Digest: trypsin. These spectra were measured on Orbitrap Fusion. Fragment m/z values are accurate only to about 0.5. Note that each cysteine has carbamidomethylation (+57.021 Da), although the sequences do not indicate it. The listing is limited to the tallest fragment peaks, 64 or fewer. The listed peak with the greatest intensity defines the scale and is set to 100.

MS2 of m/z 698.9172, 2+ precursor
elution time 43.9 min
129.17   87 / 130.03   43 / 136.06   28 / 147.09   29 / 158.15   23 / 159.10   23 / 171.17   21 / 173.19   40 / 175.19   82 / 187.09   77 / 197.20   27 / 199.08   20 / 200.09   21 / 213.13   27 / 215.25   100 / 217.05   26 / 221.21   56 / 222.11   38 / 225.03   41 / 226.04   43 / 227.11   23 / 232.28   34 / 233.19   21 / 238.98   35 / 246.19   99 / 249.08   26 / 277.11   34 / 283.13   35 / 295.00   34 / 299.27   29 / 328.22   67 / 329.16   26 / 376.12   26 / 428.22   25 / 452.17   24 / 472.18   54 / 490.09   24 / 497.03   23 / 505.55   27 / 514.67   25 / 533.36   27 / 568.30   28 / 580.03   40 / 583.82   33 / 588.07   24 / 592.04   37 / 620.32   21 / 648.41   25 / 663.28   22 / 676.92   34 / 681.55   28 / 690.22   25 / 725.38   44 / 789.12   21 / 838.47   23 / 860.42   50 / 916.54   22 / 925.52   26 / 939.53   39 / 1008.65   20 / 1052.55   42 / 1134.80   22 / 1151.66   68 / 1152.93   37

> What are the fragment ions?
y(1) +R = 175.19 | y(2) +A = 246.19 | y(4) +PE = 472.18 | y(7)++ +INR = 428.22 | y(10)++ +IIT = 592.04 | y(11)++ +L = 648.41 | b(2) +TL = 215.25 | b(3) +I = 328.22 | b(8) = 925.52 | b(10) +PE = 1151.66 | y(1)-NH3 = 158.15 | y(7)-NH3 = 838.47 | b(2)-H2O = 197.20 | a(2) = 187.09 | precursor-H2O++ = 690.22

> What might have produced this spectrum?
TLIITINRPEAR - 99%

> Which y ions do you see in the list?
y1, y2, y4, y7, y10 and y11.

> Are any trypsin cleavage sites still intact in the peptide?
None were missed.

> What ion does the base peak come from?
That peak, m/z 215.25, is b(2): the first 2 residues (TL), charge 1+.